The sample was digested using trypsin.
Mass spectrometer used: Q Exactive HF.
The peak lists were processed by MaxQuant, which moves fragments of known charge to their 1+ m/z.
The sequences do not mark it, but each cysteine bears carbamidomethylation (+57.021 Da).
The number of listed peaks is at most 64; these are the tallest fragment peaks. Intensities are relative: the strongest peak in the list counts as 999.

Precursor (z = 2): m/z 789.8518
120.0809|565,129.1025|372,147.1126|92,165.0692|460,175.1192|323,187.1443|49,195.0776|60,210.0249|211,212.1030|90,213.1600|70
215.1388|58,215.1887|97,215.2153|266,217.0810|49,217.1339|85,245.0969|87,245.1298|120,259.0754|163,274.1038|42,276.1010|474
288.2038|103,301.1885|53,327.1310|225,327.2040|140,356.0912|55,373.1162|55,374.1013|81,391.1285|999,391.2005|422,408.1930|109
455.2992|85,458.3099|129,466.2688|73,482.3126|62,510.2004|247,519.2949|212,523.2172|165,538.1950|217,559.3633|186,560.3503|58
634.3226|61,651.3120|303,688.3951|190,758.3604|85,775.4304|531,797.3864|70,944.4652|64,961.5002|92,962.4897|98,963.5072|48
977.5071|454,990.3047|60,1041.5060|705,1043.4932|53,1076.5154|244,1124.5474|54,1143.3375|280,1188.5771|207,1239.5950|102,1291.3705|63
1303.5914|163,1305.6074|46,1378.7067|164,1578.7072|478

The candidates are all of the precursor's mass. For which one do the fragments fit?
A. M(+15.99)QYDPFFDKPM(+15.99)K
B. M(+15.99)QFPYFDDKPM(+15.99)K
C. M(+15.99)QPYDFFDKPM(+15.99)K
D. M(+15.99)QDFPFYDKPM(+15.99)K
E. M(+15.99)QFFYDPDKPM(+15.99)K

Answer: D, M(+15.99)QDFPFYDKPM(+15.99)K. Matched b and y ions stand at 6 for A, 6 for B, 7 for C, 11 for D and 6 for E.

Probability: 99%
Matched peaks:
- 391.13: b3
- 1041.51: y8
- 120.08: imm F
- 276.10: b2
- 977.51: y8-CH4SO
- 391.20: y3
- 129.10: y1-H2O
- 651.31: PFYDK internal
- 510.20: a4
- 327.13: b3-CH4SO
- 538.20: b4
- 519.29: y4
- 1188.58: y9
- 523.22: PFYD internal
- 259.08: b2-NH3
- 1303.59: y10
- 327.20: y3-CH4SO
- 408.19: PFY internal
- 1239.60: y10-CH4SO
- 147.11: y1
- 212.10: b2-CH4SO
- 455.30: y4-CH4SO
- 374.10: b3-NH3
- 797.39: y6
- 634.32: y5
- 373.12: b3-H2O